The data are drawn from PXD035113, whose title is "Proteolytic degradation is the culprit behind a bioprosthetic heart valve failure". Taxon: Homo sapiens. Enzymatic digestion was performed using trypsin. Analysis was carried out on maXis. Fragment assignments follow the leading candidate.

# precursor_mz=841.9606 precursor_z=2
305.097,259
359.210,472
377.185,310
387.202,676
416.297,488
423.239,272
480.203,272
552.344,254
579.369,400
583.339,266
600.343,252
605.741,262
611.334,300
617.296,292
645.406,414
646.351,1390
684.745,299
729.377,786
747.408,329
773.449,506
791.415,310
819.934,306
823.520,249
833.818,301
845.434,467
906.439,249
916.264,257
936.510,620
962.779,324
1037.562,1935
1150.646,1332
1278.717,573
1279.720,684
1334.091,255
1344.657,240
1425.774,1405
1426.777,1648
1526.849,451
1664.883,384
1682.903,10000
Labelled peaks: 1682.903 (precursor); 1037.562 (y_8); 1426.777 (y_11 13C); 1425.774 (y_11); 646.351 (b_5); 1150.646 (y_9); 1279.720 (y_10 13C); 387.202 (b_3-H2O); 936.510 (y_7); 1278.717 (y_10); 773.449 (y_6); 416.297 (y_3); 1526.849 (y_12); 747.408 (b_6); 377.185 (internal-TFQ)
Likeliest peptide: (cam)-VTFQLTYEEVLKR (0.85)
PTMs: carbamidomethylation on the N-terminus; Precursor error: +1.6 ppm; From protein: Inter-alpha-trypsin inhibitor heavy chain H1 (ITIH1, P19827); Order not shown by the fragments: E8-V10, L11-R13